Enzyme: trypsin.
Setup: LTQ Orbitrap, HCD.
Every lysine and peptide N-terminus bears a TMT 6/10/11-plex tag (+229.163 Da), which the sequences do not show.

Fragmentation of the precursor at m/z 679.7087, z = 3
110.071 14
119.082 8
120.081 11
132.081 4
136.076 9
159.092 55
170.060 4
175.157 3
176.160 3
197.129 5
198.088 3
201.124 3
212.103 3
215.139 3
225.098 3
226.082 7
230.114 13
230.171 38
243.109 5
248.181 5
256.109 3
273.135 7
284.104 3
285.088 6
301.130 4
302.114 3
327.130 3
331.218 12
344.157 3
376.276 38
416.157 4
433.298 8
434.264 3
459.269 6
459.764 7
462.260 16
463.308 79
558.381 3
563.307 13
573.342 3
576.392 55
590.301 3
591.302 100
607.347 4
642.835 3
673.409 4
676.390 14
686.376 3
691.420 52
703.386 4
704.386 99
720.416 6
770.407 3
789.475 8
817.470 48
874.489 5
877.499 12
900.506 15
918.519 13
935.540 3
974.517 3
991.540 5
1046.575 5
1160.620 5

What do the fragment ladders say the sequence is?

The precursor at m/z 679.7087, charge 3+, has a neutral mass of 2036.104 Da.

y ladder as read from the C-terminus, with water plus a proton (19.018) as the base:
y1 376.276: +357.258 = K(+229.16)
y2 463.308: +87.032 = S
y3 576.392: +113.084 = L/I
y4 691.420: +115.028 = D
y5 877.499: +186.079 = W
y6 991.540: +114.041 = N
What remains between the final y ion and the whole peptide (MH+)? 1045.57 = residues left unassigned

b ions read from the N-terminal end; the starting point is a proton (1.007):
b1 331.218: +330.211 = T with the terminal +229.16
b2 462.260: +131.042 = M
b3 591.302: +129.042 = E
b4 704.386: +113.084 = L/I
b5 817.470: +113.084 = L/I
b6 918.519: +101.049 = T
b7 1046.575: +128.056 = Q
b8 1160.620: +114.045 = N

Peptide match TMELLTQNWDLSK; calc. mass 2036.102 Da. The mass differences alone cannot distinguish L from I.

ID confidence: almost certain
Ions assigned:
- y1, 376.276
- y2, 463.308
- y3, 576.392
- y4, 691.420
- y5, 877.499
- y6, 991.540
- b1, 331.218
- b2, 462.260
- b3, 591.302
- b4, 704.386
- b5, 817.470
- b6, 918.519
- b7, 1046.575
- b8, 1160.620
- y3-H2O, 558.381
- y4-H2O, 673.409
- y6-NH3, 974.517
- b4-H2O, 686.376
- b6-H2O, 900.506
- a2, 434.264
- a3, 563.307
- a4, 676.390
- a5, 789.475
- internal-LT-H2O, 197.129
- internal-LS, 201.124
- internal-TQ-H2O, 212.103
- internal-LT, 215.139
- internal-TQ, 230.114
- internal-QN, 243.109
- internal-NW-CO, 273.135
- internal-NW, 301.130
- internal-WD, 302.114
- internal-TQN, 344.157
- internal-NWD, 416.157
- imm W, 159.092
- intact tag, 230.171